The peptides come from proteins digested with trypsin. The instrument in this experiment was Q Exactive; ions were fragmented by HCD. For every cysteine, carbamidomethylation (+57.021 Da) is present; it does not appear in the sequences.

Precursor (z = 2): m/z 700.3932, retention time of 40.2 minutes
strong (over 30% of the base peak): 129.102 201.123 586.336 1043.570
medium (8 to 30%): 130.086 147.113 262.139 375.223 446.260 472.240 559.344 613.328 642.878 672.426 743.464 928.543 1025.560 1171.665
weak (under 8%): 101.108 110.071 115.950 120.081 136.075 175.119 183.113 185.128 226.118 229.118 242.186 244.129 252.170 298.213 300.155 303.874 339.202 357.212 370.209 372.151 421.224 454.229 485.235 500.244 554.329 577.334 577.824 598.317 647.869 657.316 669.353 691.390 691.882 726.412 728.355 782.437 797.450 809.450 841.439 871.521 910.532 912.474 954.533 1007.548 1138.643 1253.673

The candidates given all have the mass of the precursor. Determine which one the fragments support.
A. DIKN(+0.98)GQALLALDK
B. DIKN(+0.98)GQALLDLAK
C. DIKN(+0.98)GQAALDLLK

A = DIKN(+0.98)GQALLALDK. Count of matched b and y ions: 23 for A, 20 for B and 16 for C.

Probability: 99%
Identified fragments: {"y1-18": 129.102, "y11(2+)": 586.336, "y10": 1043.570, "a2": 201.123, "y9": 928.543, "y2": 262.139, "y4": 446.260, "y11": 1171.665, "y1": 147.113, "y12(2+)": 642.878, "y3": 375.223, "b10": 1025.560, "y5": 559.344, "y7": 743.464, "b4": 472.240, "y1-17": 130.086, "y6": 672.426, "b8": 841.439, "y9-18": 910.532, "y11-17(2+)": 577.824, "y2-18": 244.129, "b2": 229.118, "b3": 357.212, "precursor-17(2+)": 691.882, "b7": 728.355, "y8": 871.521, "internal IK": 242.186, "internal N(+0.98)GQA": 372.151, "b12": 1253.673, "b11": 1138.643, "y11-18(2+)": 577.334, "precursor-18(2+)": 691.390, "b4-18": 454.229, "internal AL": 185.128, "b6": 657.316, "internal ALD": 300.155, "b3-18": 339.202, "internal ALL": 298.213, "b8(2+)": 421.224, "b10-18": 1007.548, "internal GQAL": 370.209, "imm K": 101.108}